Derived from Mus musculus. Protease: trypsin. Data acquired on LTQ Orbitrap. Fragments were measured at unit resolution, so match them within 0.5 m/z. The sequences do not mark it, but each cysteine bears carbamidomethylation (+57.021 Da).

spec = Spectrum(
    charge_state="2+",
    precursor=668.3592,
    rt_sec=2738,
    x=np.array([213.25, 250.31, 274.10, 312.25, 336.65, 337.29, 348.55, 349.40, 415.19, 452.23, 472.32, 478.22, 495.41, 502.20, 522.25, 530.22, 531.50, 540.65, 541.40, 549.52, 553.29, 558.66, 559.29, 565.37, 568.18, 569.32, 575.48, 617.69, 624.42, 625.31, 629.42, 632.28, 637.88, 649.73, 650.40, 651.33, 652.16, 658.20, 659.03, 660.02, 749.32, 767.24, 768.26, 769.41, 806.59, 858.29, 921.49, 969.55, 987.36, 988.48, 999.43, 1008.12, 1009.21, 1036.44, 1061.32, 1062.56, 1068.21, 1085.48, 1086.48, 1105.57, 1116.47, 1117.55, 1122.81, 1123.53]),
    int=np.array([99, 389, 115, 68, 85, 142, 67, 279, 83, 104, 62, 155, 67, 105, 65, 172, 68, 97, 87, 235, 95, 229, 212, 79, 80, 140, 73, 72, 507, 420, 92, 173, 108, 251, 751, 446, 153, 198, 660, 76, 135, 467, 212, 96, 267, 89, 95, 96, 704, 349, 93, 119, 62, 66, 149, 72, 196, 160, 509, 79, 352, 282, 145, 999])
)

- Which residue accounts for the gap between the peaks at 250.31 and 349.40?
  The gap amounts to 99.09; the matching residue is valine (V) at residue mass 99.07.

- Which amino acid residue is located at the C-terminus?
  Lysine [K].

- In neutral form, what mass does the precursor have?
  Mass (neutral) 1334.704 Da, computed as (m/z − 1.00728) × 2.

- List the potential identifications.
  LVDSDGSLAEVPK(+6) [very strong]

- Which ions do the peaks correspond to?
  1123.53 -> y11; 987.36 -> b10; 659.03 -> prec-H2O++; 1086.48 -> b11; 250.31 -> y2; 988.48 -> b10 13C; 349.40 -> y3; 806.59 -> y8; 549.52 -> y5; 530.22 -> b5; 478.22 -> y4; 569.32 -> b6-H2O; 749.32 -> y7; 502.20 -> a5; 213.25 -> b2; 969.55 -> b10-H2O; 921.49 -> y9; 858.29 -> b9; 415.19 -> b4; 1105.57 -> y11-H2O; 531.50 -> y5-H2O

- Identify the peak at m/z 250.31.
  At m/z 250.31 the ion is y2, which denotes the last 2 residues (PK), charge 1+.

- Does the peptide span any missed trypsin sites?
  There are none.

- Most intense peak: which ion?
  m/z 1123.53 represents y11, namely the last 11 residues (DSDGSLAEVPK), charge 1+.